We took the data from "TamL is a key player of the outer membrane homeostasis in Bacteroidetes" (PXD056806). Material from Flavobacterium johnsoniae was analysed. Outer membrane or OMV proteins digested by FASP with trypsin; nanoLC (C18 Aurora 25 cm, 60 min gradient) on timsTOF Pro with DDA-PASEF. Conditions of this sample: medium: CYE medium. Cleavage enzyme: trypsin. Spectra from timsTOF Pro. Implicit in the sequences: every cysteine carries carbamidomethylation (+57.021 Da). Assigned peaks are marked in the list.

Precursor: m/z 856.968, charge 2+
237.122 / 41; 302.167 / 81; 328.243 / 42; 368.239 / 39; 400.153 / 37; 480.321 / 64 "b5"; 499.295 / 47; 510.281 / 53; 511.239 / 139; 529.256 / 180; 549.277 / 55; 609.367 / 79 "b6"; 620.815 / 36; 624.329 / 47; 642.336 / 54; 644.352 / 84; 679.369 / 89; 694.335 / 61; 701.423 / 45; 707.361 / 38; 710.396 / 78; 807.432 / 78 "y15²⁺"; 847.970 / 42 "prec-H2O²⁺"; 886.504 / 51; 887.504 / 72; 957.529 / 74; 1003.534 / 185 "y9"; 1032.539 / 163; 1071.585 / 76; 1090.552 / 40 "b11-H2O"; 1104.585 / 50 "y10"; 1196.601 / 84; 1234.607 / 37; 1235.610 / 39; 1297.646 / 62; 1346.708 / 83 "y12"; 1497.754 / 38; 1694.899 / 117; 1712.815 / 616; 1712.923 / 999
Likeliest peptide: VPAVIETPEGDFIGIR
Certainty: fairly high
Not ruled out: nothing close
Molecular formula: C78H125N19O24 | Calculated mass: 1711.9145 Da | Neutral mass: 1711.921 Da | Residues whose order the peaks leave open: P2-V4, P8-R16